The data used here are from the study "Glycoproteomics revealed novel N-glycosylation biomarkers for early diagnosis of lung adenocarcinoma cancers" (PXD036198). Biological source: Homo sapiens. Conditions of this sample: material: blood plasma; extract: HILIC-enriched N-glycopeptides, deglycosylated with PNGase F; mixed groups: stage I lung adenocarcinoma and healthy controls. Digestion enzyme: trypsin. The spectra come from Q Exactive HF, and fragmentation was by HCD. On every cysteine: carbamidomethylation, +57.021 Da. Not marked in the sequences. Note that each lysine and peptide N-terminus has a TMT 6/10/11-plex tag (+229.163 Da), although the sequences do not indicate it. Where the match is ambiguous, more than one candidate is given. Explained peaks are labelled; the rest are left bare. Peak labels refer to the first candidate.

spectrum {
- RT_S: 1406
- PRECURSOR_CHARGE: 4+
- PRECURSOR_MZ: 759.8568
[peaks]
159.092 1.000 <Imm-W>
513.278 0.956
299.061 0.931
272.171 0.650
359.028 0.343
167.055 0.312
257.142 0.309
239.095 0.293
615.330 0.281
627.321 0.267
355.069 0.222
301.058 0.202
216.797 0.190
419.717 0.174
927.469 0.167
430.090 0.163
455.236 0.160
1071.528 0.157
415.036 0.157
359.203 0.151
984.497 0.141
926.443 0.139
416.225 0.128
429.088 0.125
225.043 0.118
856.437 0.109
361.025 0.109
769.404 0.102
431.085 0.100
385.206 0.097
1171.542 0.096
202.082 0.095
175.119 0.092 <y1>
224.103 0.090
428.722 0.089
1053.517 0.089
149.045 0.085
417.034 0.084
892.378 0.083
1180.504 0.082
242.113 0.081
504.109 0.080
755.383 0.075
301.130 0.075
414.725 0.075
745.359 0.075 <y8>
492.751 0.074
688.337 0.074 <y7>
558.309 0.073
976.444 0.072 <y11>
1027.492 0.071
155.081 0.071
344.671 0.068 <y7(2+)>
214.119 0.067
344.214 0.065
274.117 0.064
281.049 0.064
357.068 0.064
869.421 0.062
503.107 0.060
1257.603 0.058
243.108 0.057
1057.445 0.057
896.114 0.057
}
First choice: GSETESPRNPSSAGSWNSGSSGPGSTGNR (tentative, 60%) / something else (tentative, 40%)